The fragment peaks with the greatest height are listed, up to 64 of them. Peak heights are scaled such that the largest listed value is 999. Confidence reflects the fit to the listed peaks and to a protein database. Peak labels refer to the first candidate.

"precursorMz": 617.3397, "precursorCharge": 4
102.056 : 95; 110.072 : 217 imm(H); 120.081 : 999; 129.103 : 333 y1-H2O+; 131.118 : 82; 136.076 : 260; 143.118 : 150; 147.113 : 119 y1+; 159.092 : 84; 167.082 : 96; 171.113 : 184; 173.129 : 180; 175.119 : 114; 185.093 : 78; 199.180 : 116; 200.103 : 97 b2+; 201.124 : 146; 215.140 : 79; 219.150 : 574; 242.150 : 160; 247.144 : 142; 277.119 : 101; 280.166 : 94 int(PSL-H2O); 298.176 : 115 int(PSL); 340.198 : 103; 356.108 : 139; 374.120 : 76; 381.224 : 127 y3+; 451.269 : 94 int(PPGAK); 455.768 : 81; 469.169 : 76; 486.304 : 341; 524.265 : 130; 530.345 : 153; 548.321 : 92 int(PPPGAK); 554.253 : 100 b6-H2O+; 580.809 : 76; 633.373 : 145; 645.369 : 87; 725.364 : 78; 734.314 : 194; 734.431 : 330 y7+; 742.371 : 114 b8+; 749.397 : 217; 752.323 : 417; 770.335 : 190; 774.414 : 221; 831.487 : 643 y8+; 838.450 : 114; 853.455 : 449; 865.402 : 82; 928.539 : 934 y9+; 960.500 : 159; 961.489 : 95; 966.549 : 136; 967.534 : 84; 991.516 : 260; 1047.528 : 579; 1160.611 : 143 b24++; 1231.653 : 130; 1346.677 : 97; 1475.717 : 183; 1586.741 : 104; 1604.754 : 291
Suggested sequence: AQGDSLLGLGDPSLLTPPPGAKPHK [probable]
Mods: none
Precursor error: +0.8 ppm
Bonds covered: 7 of 24
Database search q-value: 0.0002
Taxon: Homo sapiens
Residues the ladder does not order: A1-Q2, G3-G8, L9-T16, P19-K22, P23-H24

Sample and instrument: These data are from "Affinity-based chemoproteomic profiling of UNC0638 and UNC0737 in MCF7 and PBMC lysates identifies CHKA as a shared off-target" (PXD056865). Sample from Homo sapiens. Affinity-based chemoproteomics was used to find protein targets of the G9a/GLP inhibitor UNC0638 and its inactive control UNC0737. A biotinylated UNC0638 analogue on streptavidin beads enriched binders from MCF7 or PBMC lysates pre-incubated with DMSO, UNC0638 or UNC0737 as competitors. Digestion enzyme: trypsin. Which instrument? Q Exactive. The peak lists were processed by MaxQuant, which moves fragments of known charge to their 1+ m/z.